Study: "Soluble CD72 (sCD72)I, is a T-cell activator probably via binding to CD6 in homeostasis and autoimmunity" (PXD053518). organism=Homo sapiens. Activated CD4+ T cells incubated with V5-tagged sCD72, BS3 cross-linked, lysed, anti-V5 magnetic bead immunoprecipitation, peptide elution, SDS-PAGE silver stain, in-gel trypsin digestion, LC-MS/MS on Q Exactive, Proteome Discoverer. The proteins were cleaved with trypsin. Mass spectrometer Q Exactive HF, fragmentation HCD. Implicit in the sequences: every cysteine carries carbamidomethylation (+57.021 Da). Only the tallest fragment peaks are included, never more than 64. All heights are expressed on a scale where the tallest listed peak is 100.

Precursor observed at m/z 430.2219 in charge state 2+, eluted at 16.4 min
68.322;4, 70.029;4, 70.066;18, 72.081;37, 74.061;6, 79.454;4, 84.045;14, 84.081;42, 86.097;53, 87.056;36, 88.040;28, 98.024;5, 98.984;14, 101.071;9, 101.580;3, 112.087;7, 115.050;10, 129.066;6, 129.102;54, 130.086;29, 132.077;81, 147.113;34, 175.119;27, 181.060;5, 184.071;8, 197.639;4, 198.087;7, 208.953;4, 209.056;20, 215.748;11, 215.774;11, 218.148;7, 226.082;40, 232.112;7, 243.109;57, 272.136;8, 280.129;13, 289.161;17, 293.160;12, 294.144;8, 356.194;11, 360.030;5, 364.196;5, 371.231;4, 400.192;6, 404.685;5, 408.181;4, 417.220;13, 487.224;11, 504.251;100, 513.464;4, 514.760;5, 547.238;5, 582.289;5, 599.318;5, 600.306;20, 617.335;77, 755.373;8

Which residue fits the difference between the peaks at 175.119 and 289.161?
They sit 114.042 apart, and that matches asparagine (N) (residue mass 114.043).

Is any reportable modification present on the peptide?
No.

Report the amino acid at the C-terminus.
Residue: arginine (R).

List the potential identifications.
* NQLSQNR (very high)

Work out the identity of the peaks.
504.251	y4+
617.335	y5+
243.109	b2+
86.097	immonium L/I
226.082	b2-NH3+
87.056	a1+
175.119	y1+
600.306	y5-NH3+
289.161	y2+
84.045	immonium Q-NH3
417.220	y3+
487.224	y4-NH3+
356.194	b3+
101.071	immonium Q
272.136	y2-NH3+
112.087	immonium R-NH3
400.192	y3-NH3+
364.196	y6-H2O++